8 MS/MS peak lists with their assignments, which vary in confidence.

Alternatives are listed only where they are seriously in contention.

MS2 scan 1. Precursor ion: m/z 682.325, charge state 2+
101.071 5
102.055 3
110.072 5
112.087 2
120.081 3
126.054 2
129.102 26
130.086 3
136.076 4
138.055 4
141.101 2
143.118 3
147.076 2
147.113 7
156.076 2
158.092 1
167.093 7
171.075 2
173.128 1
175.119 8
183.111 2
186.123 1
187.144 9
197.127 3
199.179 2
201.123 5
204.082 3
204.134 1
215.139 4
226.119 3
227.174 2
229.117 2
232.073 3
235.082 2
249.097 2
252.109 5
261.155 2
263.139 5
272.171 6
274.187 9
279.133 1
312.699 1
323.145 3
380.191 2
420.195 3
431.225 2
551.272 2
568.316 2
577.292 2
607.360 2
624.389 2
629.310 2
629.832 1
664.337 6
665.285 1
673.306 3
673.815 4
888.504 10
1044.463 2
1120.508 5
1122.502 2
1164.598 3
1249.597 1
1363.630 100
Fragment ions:
* 102.055 = Imm-E
* 112.087 = Imm-R-NH3
* 136.076 = Imm-Y
* 158.092 = y1-NH3
* 175.119 = y1
* 204.082 = a2
* 232.073 = b2
* 272.171 = y2
* 312.699 = y5++
* 607.360 = y5-NH3
* 624.389 = y5
* 673.815 = p-NH3++
* 888.504 = y7
* 1363.630 = p
Peptide candidates:
#1 C[Carbamidomethyl]AEDTYPVRPR | tentative, 60%

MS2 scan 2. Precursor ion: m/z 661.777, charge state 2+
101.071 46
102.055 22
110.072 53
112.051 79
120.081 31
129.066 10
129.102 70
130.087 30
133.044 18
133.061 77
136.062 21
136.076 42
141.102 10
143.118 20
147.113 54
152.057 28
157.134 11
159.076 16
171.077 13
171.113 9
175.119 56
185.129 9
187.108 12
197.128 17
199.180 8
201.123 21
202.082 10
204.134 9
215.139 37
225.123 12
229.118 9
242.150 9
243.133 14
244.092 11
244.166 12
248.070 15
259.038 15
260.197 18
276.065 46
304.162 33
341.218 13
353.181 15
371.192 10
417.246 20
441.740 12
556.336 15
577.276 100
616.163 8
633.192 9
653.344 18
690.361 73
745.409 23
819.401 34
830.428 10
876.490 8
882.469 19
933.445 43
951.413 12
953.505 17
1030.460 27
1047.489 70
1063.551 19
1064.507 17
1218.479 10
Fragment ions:
* 102.055 = Imm-E
* 133.044 = Imm-C(cam)
* 175.119 = y1
* 248.070 = a2
* 276.065 = b2
* 304.162 = y2
* 417.246 = y3
* 577.276 = y4
* 616.163 = b5-NH3
* 633.192 = b5
* 690.361 = y5
* 819.401 = y6
* 933.445 = y7
* 1030.460 = y8-NH3
* 1047.489 = y8
Peptide candidates:
#1 DC[Carbamidomethyl]NNEIC[Carbamidomethyl]IER | confident, 99%
Bonds covered: 8 of 9

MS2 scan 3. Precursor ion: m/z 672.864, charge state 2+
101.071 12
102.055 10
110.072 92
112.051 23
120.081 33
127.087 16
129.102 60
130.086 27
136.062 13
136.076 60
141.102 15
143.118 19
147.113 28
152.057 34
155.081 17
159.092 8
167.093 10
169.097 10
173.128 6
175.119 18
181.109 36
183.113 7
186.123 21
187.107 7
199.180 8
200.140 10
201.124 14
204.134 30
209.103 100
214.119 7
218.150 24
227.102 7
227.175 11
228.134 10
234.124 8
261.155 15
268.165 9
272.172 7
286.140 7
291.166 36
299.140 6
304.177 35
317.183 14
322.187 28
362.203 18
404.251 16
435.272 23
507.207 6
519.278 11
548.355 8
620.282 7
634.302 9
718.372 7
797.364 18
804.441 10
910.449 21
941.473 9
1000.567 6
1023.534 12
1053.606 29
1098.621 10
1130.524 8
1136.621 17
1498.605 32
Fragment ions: no ion series assigned
Peptide candidates: unidentified

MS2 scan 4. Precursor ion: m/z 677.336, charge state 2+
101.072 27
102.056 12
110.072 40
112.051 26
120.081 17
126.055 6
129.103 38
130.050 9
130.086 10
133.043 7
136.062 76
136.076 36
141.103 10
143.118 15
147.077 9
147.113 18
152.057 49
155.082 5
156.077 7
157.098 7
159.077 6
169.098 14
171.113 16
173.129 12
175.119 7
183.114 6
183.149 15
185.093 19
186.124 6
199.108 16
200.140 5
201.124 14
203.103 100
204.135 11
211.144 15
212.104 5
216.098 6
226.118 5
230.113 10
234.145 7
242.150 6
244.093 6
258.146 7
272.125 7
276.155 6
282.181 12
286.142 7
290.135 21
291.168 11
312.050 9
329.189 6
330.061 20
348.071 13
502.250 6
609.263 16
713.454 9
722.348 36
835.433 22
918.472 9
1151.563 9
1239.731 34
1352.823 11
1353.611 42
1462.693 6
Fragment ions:
* 101.072 = Imm-Q
* 102.056 = Imm-E
* 110.072 = Imm-H
* 185.093 = y2-H2O
* 203.103 = y2
* 272.125 = y3-H2O
* 290.135 = y3
* 609.263 = b6
* 722.348 = b7
* 835.433 = b8
* 918.472 = b9-H2O
* 1151.563 = b11
Peptide candidates:
#1 VDHGAEIITQSPS | fairly confident, 85%
Bonds covered: 5 of 12

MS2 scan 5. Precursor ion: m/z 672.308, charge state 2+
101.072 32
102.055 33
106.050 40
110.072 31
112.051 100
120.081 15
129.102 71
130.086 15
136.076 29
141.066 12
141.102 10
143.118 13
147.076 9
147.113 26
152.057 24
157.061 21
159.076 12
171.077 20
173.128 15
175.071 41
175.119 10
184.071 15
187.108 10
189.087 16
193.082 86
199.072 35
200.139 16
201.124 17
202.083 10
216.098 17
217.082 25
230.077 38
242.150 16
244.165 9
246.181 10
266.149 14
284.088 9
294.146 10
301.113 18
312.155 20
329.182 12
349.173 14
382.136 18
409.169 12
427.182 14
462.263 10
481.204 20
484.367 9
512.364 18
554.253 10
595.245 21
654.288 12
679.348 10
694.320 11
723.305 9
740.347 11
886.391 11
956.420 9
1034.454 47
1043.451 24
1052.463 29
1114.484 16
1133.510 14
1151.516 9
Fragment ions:
* 101.072 = Imm-Q
* 102.055 = a1
* 106.050 = y1
* 110.072 = Imm-H
* 175.071 = y2-H2O
* 189.087 = a2
* 193.082 = y2
* 199.072 = b2-H2O
* 217.082 = b2
* 312.155 = b3-H2O
* 329.182 = int SLQ
* 382.136 = int HED
* 481.204 = int VHED
* 554.253 = b5-H2O
* 886.391 = y8
* 1034.454 = b9-H2O
* 1052.463 = b9
Peptide candidates:
#1 ESLQNVHEDVSS | fairly confident, 90%
Bonds covered: 5 of 11

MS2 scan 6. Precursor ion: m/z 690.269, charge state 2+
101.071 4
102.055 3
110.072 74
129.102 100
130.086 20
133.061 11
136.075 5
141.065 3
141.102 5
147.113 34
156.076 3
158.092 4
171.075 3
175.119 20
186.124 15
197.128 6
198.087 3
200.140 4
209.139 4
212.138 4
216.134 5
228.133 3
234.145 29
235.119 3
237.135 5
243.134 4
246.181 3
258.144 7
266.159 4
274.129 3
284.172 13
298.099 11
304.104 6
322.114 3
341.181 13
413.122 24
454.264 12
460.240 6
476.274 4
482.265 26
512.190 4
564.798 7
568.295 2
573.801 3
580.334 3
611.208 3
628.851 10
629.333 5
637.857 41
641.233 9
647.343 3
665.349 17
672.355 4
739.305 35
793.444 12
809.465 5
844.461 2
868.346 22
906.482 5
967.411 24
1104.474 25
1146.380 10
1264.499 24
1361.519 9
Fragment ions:
* 102.055 = Imm-E
* 110.072 = Imm-H
* 129.102 = y1-H2O
* 130.086 = y1-NH3
* 147.113 = y1
* 209.139 = int HV-CO
* 216.134 = y2-H2O
* 234.145 = y2
* 237.135 = int HV
* 413.122 = b3
* 512.190 = b4
* 641.233 = b5
* 739.305 = y6
* 868.346 = y7
* 967.411 = y8
* 1104.474 = y9
* 1146.380 = b9
* 1264.499 = y10
Peptide candidates:
#1 DC[Carbamidomethyl]HVEPC[Carbamidomethyl]PESK plus a sodium ion in place of a proton (+21.982 Da), site not determined | fairly confident, 90%

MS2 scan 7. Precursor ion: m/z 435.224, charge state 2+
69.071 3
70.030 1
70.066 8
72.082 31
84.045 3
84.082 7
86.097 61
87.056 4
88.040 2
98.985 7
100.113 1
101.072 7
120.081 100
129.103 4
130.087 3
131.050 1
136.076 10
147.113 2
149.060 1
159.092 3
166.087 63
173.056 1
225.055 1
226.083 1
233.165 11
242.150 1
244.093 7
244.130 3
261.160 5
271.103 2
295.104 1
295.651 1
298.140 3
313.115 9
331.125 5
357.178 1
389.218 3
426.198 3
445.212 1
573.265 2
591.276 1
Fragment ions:
* 84.045 = Imm-Q-NH3
* 86.097 = Imm-L/I
* 88.040 = Imm-D
* 101.072 = Imm-Q
* 120.081 = Imm-F
* 166.087 = y1
* 233.165 = a2
* 242.150 = int IQ
* 244.093 = int QD
* 261.160 = b2
* 313.115 = int QDS-H2O
* 331.125 = int QDS
* 357.178 = int IQD
* 389.218 = b3
* 573.265 = b5-H2O
* 591.276 = b5
Peptide candidates:
#1 FIQDSIF | fairly confident, 85%
Bonds covered: 4 of 6

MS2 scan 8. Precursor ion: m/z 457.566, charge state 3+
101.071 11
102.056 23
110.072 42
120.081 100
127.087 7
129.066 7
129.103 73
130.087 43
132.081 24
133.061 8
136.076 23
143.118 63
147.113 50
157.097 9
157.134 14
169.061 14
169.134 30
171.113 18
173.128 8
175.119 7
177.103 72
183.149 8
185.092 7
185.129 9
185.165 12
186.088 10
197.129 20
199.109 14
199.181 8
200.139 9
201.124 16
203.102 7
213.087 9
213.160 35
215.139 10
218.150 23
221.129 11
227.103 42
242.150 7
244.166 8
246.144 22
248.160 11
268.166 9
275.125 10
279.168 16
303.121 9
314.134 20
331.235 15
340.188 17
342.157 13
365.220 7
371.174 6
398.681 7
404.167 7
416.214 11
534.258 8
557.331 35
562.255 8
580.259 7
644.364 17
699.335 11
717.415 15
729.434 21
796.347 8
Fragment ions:
* 102.056 = Imm-E
* 110.072 = Imm-H
* 120.081 = Imm-F
* 129.103 = y1-H2O
* 130.087 = y1-NH3
* 147.113 = y1
* 177.103 = a1
* 200.139 = y2-H2O
* 201.124 = y2-NH3
* 218.150 = y2
* 279.168 = y5++
* 314.134 = int SPE
* 331.235 = y3
* 340.188 = int PEI
* 342.157 = b2
* 398.681 = b6-H2O++
* 557.331 = y5
* 562.255 = b4-H2O
* 580.259 = b4
* 644.364 = y6
* 796.347 = b6-H2O
Peptide candidates:
#1 [Carbamidomethyl]-FHHTFSPEIAK | tentative, 40%
#2 FH[Carbamidomethyl]HTFSPEIAK | doubtful, 35%

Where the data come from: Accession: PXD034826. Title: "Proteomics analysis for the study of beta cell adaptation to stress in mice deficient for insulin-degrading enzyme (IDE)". Sample: Mus musculus. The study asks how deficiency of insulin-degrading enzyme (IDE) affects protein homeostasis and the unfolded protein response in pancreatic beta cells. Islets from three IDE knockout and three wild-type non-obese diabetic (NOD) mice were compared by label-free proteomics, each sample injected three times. Islets (~100 per mouse) lysed in RIPA, ethanol-precipitated, reduced/alkylated (TCEP/CAA), trypsin digested; nanoLC on 50 cm C18 column, 180 min gradient, Q Exactive Plus, top-10 data-dependent HCD, triplicate injections. Digested with trypsin. These are deconvoluted peaks, so an ion of higher charge, the precursor included, can appear at its 1+ m/z.